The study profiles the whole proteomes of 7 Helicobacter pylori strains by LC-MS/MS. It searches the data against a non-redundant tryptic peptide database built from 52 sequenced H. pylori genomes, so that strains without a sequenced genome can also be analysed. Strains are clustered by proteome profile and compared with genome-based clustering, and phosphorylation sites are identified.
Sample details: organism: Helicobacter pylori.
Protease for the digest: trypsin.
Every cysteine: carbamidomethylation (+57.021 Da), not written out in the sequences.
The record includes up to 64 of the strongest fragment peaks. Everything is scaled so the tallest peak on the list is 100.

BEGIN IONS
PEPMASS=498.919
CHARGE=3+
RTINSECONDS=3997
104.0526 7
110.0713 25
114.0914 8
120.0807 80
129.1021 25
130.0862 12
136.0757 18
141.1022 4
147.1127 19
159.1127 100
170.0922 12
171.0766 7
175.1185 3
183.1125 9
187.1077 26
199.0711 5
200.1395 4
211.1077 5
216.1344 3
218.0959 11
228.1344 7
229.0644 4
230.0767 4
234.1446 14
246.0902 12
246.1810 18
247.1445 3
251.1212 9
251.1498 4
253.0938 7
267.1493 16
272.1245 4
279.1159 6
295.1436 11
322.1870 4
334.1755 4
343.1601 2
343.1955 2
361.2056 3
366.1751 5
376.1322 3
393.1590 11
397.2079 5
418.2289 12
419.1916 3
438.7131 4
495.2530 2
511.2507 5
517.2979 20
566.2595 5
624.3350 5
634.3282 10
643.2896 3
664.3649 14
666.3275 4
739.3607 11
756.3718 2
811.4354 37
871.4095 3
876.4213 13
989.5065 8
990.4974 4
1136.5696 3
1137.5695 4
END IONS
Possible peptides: {"INMFLHDINYSK": 0.99}
PTMs: none
Cleavages seen: 10 of 11
Observed mass: 1493.735 Da
Labelled peaks: 104.0526 imm. M, 110.0713 imm. H, 120.0807 imm. F, 129.1021 y1-H2O, 130.0862 y1-NH3, 136.0757 imm. Y, 147.1127 y1, 200.1395 a2, 211.1077 b2-NH3, 216.1344 y2-H2O, 228.1344 b2, 234.1446 y2, 343.1601 internal-DIN, 366.1751 internal-LHD, 393.1590 internal-NMF, 397.2079 y3, 438.7131 y7 2+, 495.2530 y8 2+, 511.2507 y4, 624.3350 y5, 739.3607 y6, 871.4095 b7, 876.4213 y7, 989.5065 y8, 1136.5696 y9, 1137.5695 y9 13C